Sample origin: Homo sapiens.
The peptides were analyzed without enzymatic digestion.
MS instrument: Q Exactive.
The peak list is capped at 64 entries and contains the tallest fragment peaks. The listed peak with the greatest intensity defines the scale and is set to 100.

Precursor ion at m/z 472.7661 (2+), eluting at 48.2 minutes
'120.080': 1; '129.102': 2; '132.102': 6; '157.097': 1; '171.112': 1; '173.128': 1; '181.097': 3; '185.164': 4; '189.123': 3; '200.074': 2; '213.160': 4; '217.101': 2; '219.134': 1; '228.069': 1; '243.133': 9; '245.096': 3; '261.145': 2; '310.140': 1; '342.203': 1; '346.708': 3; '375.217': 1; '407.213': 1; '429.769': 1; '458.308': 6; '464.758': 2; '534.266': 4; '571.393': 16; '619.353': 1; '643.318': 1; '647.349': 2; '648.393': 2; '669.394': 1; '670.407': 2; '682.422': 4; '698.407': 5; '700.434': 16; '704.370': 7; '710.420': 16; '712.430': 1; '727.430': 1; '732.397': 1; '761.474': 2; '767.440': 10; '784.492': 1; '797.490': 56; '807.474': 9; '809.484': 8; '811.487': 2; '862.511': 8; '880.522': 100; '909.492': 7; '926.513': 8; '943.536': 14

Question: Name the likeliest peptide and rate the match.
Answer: M[Oxidation]PELRLGL (99%)

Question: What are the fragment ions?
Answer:
  797.490 y7
  571.393 y5
  700.434 y6
  132.102 y1
  458.308 y4
  682.422 y6-H2O
  181.097 b2-CH4SO
  189.123 y2
  245.096 b2
  217.101 a2
  310.140 b3-CH4SO
  171.112 y2-H2O
  643.318 b5